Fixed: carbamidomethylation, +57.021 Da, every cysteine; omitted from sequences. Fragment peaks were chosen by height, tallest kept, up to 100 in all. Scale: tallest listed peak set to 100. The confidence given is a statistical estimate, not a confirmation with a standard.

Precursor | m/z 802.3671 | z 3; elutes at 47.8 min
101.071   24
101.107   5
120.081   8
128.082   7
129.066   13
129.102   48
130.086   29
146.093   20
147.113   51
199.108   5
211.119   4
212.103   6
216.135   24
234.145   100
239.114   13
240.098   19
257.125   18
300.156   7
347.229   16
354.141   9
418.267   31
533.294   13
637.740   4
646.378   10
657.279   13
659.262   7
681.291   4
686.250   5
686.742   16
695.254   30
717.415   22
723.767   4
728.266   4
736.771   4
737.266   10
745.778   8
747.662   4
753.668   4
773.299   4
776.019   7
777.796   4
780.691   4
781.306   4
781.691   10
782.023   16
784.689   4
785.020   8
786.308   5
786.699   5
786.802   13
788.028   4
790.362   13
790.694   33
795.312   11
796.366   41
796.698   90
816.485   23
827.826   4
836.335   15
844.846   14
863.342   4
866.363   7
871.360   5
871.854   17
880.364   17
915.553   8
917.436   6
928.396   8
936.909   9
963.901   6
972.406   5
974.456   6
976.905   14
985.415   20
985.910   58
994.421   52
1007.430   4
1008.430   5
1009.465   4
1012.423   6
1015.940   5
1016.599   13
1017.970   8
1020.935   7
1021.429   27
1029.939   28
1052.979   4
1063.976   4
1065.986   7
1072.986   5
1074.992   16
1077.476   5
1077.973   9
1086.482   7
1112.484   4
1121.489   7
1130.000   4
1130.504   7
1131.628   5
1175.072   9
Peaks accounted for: {"y1": 147.11, "y2": 234.15, "y3": 347.23, "y4": 418.27, "y5": 533.29, "y6": 646.38, "y7": 717.42, "y8": 816.49, "y9": 915.55, "y10": 1016.60, "y18++": 917.44, "y19++": 974.46, "y20++": 1017.97, "y21++": 1074.99, "b2": 257.13, "y1-H2O": 129.10, "y1-NH3": 130.09, "y2-H2O": 216.14, "y20-NH3++": 1009.47, "y21-H2O++": 1065.99, "y22-NH3++": 1130.50, "b2-H2O": 239.11, "b2-NH3": 240.10, "b3-NH3": 354.14, "a1": 101.07, "precursor-H2O+++": 796.37, "precursor-NH3+++": 796.70, "internal ALD": 300.16, "imm. K": 101.11, "imm. F": 120.08}
Sequence: QQNSNGGFSSTQDTVVALDALSK, carrying a calcium ion in place of two protons (+37.947 Da) at an undetermined site
Probability correct: 90%
Neutral mass: 2404.079 Da

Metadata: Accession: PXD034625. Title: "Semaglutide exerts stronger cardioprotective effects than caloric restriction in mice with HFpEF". Sampled organism(s): Mus musculus. Sample conditions: material: blood plasma. The protein sample was treated with trypsin for digestion. Frag. method: HCD.